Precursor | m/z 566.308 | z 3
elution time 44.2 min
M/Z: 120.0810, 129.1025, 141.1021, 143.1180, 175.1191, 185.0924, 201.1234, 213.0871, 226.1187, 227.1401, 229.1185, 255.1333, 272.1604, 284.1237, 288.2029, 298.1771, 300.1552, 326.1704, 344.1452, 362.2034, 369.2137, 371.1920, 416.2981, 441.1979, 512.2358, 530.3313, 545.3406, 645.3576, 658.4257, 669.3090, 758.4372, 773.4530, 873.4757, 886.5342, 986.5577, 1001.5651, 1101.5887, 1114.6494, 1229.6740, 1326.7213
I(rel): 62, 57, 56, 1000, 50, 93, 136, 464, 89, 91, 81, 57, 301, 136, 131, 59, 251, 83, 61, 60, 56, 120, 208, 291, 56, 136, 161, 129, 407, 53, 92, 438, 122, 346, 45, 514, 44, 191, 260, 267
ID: (+57.02)-LEAPDIDLDLELRK
Probability: 70%
Alternative assignments: another sequence or form (confidence 30%)
Identified fragments:
m/z 143.1180: a1
m/z 1001.5651: y8
m/z 213.0871: internal-PD
m/z 773.4530: y6
m/z 658.4257: y5
m/z 886.5342: y7
m/z 272.1604: a2
m/z 441.1979: internal-PDID
m/z 1326.7213: y11
m/z 1229.6740: y10
m/z 300.1552: b2
m/z 416.2981: y3
m/z 1114.6494: y9
m/z 545.3406: y4
m/z 284.1237: internal-APD
m/z 201.1234: internal-DI-CO
m/z 371.1920: b3
m/z 185.0924: internal-PD-CO
m/z 326.1704: internal-PDI
m/z 229.1185: internal-DI
m/z 344.1452: internal-DID
m/z 129.1025: y1-H2O
m/z 669.3090: internal-PDIDLD

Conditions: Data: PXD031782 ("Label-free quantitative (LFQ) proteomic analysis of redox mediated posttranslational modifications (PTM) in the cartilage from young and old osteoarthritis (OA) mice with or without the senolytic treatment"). The sample was obtained from Mus musculus. The study asks whether intra-articular senolytic treatment (UBX0101, a p53/MDM2 interaction inhibitor) changes oxidative post-translational modifications (advanced glycation and lipoxidation end products) and protein abundance in knee joint cartilage of young and aged mice with surgically induced osteoarthritis. Young (10 week) and aged (19 month) male mice received anterior cruciate ligament transection and then vehicle or UBX0101 injections, and cartilage proteins were analysed by label-free proteomics. Sample conditions: strain: C57BL/6; material: knee joint cartilage; health: osteoarthritis (anterior cruciate ligament transection). Protein digestion was performed with trypsin. Recorded on Q Exactive HF.